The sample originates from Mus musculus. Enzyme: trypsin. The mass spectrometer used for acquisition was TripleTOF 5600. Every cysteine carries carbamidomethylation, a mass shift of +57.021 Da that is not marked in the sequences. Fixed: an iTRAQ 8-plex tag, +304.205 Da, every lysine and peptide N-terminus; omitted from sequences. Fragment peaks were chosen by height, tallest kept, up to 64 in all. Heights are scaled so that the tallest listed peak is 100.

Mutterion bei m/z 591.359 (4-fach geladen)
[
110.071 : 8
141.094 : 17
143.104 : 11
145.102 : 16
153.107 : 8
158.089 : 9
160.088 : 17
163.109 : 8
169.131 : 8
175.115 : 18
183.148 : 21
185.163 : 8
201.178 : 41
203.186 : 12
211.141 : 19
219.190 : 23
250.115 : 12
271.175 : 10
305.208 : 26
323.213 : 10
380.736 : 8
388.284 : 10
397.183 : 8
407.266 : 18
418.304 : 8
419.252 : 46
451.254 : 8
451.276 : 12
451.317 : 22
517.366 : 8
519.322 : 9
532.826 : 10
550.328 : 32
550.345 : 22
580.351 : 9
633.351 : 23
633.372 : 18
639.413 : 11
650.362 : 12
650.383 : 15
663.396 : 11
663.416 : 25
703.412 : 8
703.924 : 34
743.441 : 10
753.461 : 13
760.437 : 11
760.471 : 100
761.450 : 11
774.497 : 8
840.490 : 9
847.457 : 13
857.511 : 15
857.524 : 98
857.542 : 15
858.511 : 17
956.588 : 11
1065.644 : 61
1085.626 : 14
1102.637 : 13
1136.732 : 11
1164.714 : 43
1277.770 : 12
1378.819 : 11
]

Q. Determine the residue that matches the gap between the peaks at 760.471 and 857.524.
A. Measured gap 97.053 versus residue mass 97.053: a match to proline (P).

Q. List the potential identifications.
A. NVDKVLEVPPIVYLR (prob. 99%)

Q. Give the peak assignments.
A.
m/z 175.115: y1 +R
m/z 550.328: y4 +VYL
m/z 663.416: y5 +I
m/z 760.471: y6 +P
m/z 380.736: y6++
m/z 857.524: y7 +P
m/z 956.588: y8 +V
m/z 1085.626: y9 +E
m/z 419.252: b1 +N
m/z 633.351: b3 +VD
m/z 1065.644: b4 +K
m/z 1164.714: b5 +V
m/z 639.413: b6++ +L
m/z 703.924: b7++ +E
m/z 753.461: b8++ +V
m/z 158.089: y1-NH3
m/z 271.175: y2-NH3
m/z 743.441: y6-NH3
m/z 840.490: y7-NH3
m/z 407.266: VPPI internal
m/z 774.497: KVLE internal

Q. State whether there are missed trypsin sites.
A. 1 missed, following K4.

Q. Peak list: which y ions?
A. y1, y4, y5, y6, y7, y8 and y9.